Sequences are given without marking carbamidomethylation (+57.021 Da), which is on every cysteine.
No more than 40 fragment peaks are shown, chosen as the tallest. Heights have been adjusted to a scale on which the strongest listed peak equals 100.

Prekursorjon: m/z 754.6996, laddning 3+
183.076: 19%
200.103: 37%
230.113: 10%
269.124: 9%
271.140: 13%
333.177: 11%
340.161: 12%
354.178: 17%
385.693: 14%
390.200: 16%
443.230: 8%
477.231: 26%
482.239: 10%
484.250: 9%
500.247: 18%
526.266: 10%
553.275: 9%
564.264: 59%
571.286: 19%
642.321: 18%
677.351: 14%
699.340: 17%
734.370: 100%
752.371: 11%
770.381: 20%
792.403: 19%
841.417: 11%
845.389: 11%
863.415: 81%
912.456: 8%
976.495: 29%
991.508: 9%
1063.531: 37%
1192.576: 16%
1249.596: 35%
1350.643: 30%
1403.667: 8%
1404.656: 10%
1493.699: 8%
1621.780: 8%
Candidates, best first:
- AQSAAAAAGAAATGESLEGLSSGGEK (confident, 99%)
PTMs: none
Formula: C91H152N28O39
Backbone bonds with an ion: 19 of 25
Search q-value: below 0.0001
Source protein: SANT domain-containing protein (TGME49_237520, S8GDT4)
Stretches of unproven order: A1-Q2, S3-A6, G24-K26
Ion assignments:
m/z 183.08: b2-NH3
m/z 200.10: b2
m/z 230.11: y5-H2O++
m/z 269.12: b3-H2O
m/z 271.14: int(AAAG)
m/z 333.18: y3
m/z 340.16: b4-H2O
m/z 390.20: y4
m/z 477.23: y5
m/z 482.24: b6-H2O
m/z 500.25: b6
m/z 553.28: b7-H2O
m/z 564.26: y6
m/z 571.29: b7
m/z 642.32: b8
m/z 677.35: y7
m/z 699.34: b9
m/z 734.37: y8
m/z 752.37: b10-H2O
m/z 770.38: b10
m/z 841.42: b11
m/z 863.42: y9
m/z 912.46: b12
m/z 976.50: y10
m/z 1063.53: y11
m/z 1192.58: y12
m/z 1249.60: y13
m/z 1350.64: y14
m/z 1403.67: y15-H2O
m/z 1404.66: y15-NH3

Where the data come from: Sample: Toxoplasma gondii ME49. Experimental condition: strain: ME49; extract: in-gel tryptic digest. Proteolytic enzyme: trypsin. Instrument for these spectra: Orbitrap Eclipse.